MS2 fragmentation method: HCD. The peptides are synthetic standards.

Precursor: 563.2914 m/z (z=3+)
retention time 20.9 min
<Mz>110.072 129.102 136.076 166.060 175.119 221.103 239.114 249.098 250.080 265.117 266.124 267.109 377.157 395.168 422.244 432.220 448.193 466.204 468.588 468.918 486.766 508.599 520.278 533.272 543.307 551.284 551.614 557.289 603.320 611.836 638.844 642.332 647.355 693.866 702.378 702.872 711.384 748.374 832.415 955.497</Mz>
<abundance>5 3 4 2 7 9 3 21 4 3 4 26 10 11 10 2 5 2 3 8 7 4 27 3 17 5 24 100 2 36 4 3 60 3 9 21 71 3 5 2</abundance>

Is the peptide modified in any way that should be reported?
No, none.

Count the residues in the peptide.
Length: 15 residues.

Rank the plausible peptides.
EHQAHLEALARAGER
Est. probability: 0.99

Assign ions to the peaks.
110.072 (imm. H) | 175.119 (y1) | 239.114 (a2) | 249.098 (b2-H2O) | 266.124 (int. HQ) | 267.109 (b2) | 377.157 (b3-H2O) | 395.168 (b3) | 422.244 (y8++) | 432.220 (y4) | 448.193 (b4-H2O) | 466.204 (b4) | 486.766 (y9++) | 520.278 (y14+++) | 543.307 (y10++) | 557.289 (parent-H2O+++) | 603.320 (y11-NH3++) | 611.836 (y11++) | 638.844 (y12-NH3++) | 642.332 (y6-NH3) | 647.355 (y12++) | 702.378 (y13-H2O++) | 702.872 (y13-NH3++) | 711.384 (y13++) | 748.374 (b14-H2O++) | 955.497 (y9-NH3)